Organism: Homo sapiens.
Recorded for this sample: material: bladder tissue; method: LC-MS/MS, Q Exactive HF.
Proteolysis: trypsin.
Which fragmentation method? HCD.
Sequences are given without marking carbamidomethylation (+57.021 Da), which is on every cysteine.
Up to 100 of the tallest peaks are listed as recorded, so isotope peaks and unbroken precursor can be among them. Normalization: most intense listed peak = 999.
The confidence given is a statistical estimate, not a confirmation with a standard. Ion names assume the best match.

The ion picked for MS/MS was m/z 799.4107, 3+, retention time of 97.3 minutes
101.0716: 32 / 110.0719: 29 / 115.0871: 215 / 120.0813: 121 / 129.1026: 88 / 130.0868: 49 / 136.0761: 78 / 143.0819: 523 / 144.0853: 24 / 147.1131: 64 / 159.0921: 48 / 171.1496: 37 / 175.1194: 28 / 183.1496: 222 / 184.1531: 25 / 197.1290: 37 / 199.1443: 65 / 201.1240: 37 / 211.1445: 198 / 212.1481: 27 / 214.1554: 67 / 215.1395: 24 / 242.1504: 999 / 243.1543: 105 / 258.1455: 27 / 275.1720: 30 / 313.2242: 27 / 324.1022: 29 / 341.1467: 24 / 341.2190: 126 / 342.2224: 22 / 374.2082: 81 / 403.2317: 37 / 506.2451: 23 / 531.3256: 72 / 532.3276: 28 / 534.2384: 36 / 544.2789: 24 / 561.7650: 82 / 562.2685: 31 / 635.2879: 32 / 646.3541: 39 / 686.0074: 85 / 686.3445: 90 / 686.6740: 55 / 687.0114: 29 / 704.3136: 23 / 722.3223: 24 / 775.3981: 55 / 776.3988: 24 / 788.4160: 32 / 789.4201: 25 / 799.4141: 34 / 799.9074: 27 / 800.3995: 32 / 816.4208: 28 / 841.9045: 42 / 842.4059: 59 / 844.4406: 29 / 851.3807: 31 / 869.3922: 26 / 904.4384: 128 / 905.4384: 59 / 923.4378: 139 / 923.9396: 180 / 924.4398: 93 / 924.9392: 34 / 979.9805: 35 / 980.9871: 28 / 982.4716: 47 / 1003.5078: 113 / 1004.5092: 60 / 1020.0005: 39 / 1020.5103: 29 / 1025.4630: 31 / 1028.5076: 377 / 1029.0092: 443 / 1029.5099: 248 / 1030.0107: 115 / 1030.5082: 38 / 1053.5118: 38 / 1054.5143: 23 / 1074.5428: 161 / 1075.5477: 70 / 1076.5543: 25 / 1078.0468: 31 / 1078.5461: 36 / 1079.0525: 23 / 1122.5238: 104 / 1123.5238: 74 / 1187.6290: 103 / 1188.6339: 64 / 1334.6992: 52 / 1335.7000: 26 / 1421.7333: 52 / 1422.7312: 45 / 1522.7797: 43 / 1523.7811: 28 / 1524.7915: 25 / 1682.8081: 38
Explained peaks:
147.1131	y1
275.1720	y2
403.2317	y3
531.3256	y4
646.3541	y5
775.3981	y6
904.4384	y7
1003.5078	y8
1074.5428	y9
1187.6290	y10
1334.6992	y11
1421.7333	y12
1522.7797	y13
1682.8081	y14
841.9045	y14²⁺
923.4378	y15²⁺
979.9805	y16²⁺
1028.5076	y17²⁺
686.0074	y17³⁺
1078.0468	y18²⁺
143.0819	b1
242.1504	b2
341.2190	b3
129.1026	y1-H2O
130.0868	y1-NH3
258.1455	y2-NH3
1020.0005	y17-NH3²⁺
115.0871	a1
214.1554	a2
313.2242	a3
799.4141	prec³⁺
171.1496	internal VV-CO
183.1496	internal PI-CO
197.1290	internal VP
199.1443	internal VV
211.1445	internal PI
324.1022	internal YC
374.2082	internal PIY
534.2384	internal PIYC
635.2879	internal PIYCT
722.3223	internal PIYCTS
101.0716	imm. Q
120.0813	imm. F
136.0761	imm. Y
144.0853	b1 M+1
184.1531	internal PI-CO M+1
212.1481	internal PI M+1
243.1543	b2 M+1
342.2224	b3 M+1
532.3276	y4 M+1
686.3445	y17³⁺ M+1
686.6740	y17³⁺ M+2
687.0114	y17³⁺ M+3
776.3988	y6 M+1
842.4059	y14²⁺ M+1
905.4384	y7 M+1
923.9396	y15²⁺ M+1
924.4398	y15²⁺ M+2
924.9392	y15²⁺ M+3
1004.5092	y8 M+1
1020.5103	y17-NH3²⁺ M+1
1029.0092	y17²⁺ M+1
1029.5099	y17²⁺ M+2
1030.0107	y17²⁺ M+3
1075.5477	y9 M+1
1076.5543	y9 M+2
1078.5461	y18²⁺ M+1
1079.0525	y18²⁺ M+2
1188.6339	y10 M+1
1335.7000	y11 M+1
1422.7312	y12 M+1
1523.7811	y13 M+1
1524.7915	y13 M+2
Assignment: [+43.0058]-VVVPIYCTSFLAVEEDKQQK, probability 99%
Modifications: carbamylation on the N-terminus | Theoretical neutral mass: 2395.2093 Da | Mass error: +0.4 ppm | Protein's organism: Homo sapiens | Order not shown by the fragments: none